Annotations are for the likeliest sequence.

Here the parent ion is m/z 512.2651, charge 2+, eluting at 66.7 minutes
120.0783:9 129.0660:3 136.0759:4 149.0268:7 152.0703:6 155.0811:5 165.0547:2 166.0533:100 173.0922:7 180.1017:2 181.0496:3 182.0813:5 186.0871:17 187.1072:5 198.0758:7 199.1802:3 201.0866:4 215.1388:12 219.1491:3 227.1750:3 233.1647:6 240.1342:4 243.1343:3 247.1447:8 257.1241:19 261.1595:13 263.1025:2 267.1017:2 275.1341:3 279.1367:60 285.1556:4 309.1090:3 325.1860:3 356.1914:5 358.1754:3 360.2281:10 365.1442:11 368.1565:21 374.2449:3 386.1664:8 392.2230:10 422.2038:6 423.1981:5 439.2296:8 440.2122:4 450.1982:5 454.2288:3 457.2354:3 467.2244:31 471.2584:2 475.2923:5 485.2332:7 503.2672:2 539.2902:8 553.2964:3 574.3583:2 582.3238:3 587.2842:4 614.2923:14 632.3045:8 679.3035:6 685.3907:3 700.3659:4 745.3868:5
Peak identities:
166.0533,y(1) +M(+15.99)
279.1367,y(2) +L
392.2230,y(3) +L
539.2902,y(4) +F
201.0866,b(2) +EA
386.1664,b(4) +GQ
485.2332,b(5) +V
632.3045,b(6) +F
745.3868,b(7) +L
215.1388,y(2)-64
475.2923,y(4)-64
574.3583,y(5)-64
368.1565,b(4)-18
467.2244,b(5)-18
614.2923,b(6)-18
173.0922,a(2)
129.0660,int AG
186.0871,int GQ
199.1802,int LL-28
219.1491,int VF-28
227.1750,int LL
233.1647,int FL-28
247.1447,int VF
257.1241,int AGQ
261.1595,int FL
285.1556,int GQV
356.1914,int AGQV
360.2281,int VFL
374.2449,int FLL
120.0783,imm F
Possible peptides:
1. EAGQVFLLM(+15.99) (0.99)
Mods: oxidation on M9
Chemical formula: C46H74N10O14S
Precursor mass error: +4.9 ppm
Bond coverage: 6 of 8
Precursor neutral mass: 1022.516 Da
Residues the ladder does not order: E1-A2, G3-Q4

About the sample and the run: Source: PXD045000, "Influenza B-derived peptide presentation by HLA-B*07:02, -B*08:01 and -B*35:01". The sample derives from Homo sapiens. Experimental condition: strain: C1R.B*35:01; material: B-lymphoblastoid cells; genotype: transfected with HLA-B*35:01; treatment: uninfected; extract: HLA class I peptides immunopurified with W6/32 antibody; fraction: pool 8. Peptides analyzed as is, no protease digest. MS used: Q Exactive.